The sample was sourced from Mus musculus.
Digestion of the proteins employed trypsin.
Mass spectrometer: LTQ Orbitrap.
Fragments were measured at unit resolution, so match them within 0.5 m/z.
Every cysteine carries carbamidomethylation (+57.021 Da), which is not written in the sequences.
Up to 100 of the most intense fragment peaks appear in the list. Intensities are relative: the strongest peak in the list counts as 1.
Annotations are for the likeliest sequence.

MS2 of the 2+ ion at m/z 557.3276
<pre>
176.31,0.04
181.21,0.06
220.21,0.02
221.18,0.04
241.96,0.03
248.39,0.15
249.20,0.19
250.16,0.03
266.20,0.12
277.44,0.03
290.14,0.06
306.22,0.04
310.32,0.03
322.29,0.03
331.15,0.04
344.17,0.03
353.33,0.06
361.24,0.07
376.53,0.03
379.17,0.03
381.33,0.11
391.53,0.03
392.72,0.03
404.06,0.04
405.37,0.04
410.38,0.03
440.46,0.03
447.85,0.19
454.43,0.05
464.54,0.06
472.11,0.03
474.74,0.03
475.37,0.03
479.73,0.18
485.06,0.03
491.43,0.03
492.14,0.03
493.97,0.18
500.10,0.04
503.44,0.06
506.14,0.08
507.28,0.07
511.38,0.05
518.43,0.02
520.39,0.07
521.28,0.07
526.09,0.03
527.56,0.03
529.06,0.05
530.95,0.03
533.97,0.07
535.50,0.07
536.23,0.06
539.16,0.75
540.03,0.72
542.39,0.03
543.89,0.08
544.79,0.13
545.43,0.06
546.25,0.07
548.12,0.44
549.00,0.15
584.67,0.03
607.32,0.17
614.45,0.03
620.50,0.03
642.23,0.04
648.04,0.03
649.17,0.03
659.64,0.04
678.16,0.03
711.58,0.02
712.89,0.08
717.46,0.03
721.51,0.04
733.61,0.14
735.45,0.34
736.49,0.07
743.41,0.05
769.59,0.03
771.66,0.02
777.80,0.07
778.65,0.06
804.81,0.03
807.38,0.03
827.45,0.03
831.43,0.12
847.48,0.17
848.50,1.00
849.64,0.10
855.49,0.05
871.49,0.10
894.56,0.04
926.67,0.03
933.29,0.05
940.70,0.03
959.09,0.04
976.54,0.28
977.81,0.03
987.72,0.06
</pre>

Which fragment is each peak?
181.21 is y1; 310.32 is y2; 381.33 is y3; 607.32 is y5; 735.45 is y6; 848.50 is y7; 976.54 is y8; 266.20 is b2; 379.17 is b3; 733.61 is b6; 717.46 is y6-H2O; 831.43 is y7-NH3; 249.20 is b2-NH3; 361.24 is b3-H2O; 548.12 is p-H2O^2+; 736.49 is y6 M+1; 849.64 is y7 M+1

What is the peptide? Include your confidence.
HQLQLLAER(+6.02)
Estimated confidence: firm, 99%
Other contenders: -

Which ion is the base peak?
m/z 848.50 = y7; the last 7 residues (LQLLAER), charge 1+.

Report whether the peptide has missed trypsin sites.
No.

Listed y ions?
y1, y2, y3, y5, y6, y7 and y8.